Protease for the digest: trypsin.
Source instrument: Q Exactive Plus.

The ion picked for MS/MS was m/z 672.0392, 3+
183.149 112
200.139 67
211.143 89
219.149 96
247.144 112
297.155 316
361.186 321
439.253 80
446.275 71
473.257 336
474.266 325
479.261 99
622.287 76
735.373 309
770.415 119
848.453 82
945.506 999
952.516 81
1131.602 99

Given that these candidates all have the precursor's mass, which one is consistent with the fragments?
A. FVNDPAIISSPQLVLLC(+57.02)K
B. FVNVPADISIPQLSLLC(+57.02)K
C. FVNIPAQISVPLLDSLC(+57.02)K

Final answer: C, FVNIPAQISVPLLDSLC(+57.02)K. Matched b and y ions per candidate: 2 for A, 2 for B and 10 for C.

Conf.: near certain, 99%
Peaks accounted for:
- IP-CO internal, 183.149
- IP internal, 211.143
- a2, 219.149
- b2, 247.144
- PAQ internal, 297.155
- b3, 361.186
- PLLD internal, 439.253
- a4, 446.275
- y8^2, 473.257
- b4, 474.266
- y5, 622.287
- y6, 735.373
- b7, 770.415
- y7, 848.453
- y8, 945.506
- b9-H2O, 952.516
- y10, 1131.602